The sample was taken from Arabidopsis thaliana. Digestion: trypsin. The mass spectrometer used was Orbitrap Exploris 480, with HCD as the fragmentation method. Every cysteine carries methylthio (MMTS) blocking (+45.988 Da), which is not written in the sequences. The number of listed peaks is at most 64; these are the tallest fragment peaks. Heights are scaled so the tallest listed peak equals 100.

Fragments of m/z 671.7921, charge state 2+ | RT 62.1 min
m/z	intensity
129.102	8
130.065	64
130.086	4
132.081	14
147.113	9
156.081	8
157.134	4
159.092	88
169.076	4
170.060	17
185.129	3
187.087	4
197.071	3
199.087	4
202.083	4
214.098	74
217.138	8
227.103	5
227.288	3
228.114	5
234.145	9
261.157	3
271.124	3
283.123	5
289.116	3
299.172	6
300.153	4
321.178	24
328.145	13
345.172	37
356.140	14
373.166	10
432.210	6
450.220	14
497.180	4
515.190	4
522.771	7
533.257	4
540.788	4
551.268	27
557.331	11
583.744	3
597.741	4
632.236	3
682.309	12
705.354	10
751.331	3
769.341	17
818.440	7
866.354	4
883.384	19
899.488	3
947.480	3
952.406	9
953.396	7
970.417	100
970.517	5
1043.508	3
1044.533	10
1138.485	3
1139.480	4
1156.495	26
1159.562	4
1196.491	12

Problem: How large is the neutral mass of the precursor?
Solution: It comes to 1341.570 Da, via (m/z − 1.00728) × 2.

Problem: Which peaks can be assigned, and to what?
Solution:
  147.113 y1
  234.145 y2
  321.178 y3
  450.220 y4
  551.268 y5
  682.309 y6
  769.341 y7
  883.384 y8
  970.417 y9
  1156.495 y10
  373.166 b2
  129.102 y1-H2O
  130.086 y1-NH3
  432.210 y4-H2O
  533.257 y5-H2O
  751.331 y7-H2O
  866.354 y8-NH3
  952.406 y9-H2O
  953.396 y9-NH3
  1138.485 y10-H2O
  1139.480 y10-NH3
  345.172 a2
  202.083 int(SN)
  289.116 int(SNS)
  159.092 Imm-W

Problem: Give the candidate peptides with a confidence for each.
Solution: {"WWSNSMTESSK": "secure"}

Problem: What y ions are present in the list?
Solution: y1, y2, y3, y4, y5, y6, y7, y8, y9 and y10.